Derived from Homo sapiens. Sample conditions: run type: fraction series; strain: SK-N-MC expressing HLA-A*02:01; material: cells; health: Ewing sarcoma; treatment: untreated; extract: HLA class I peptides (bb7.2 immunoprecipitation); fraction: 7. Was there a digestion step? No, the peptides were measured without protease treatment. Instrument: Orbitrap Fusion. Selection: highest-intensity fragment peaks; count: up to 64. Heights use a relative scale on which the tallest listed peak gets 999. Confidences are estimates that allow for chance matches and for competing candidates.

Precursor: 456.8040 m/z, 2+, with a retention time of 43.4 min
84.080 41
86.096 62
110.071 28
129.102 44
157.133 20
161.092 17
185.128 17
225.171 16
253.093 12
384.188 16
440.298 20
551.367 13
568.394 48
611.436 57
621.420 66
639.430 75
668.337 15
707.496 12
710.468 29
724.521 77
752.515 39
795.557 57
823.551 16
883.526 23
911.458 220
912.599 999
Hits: {"RLLGKALAA": "99%"}
Modified residues: none
Elemental formula: C41H77N13O10
Theoretical neutral mass: 911.5916 Da
Mass error: +2.0 ppm
Backbone bonds with an ion: 5 of 8
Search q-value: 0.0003
Protein: ADP-ribose pyrophosphatase, mitochondrial (NUDT9, Q9BW91)
Residues: 4-12
Observed mass: 911.593 Da
Fragment ions: {"84.08": "imm. K-17", "86.10": "imm. L/I", "161.09": "y2", "440.30": "b4", "551.37": "b5-17", "568.39": "b5", "611.44": "a6", "621.42": "b6-18", "639.43": "b6", "724.52": "a7", "752.52": "b7", "795.56": "a8", "823.55": "b8", "912.60": "p"}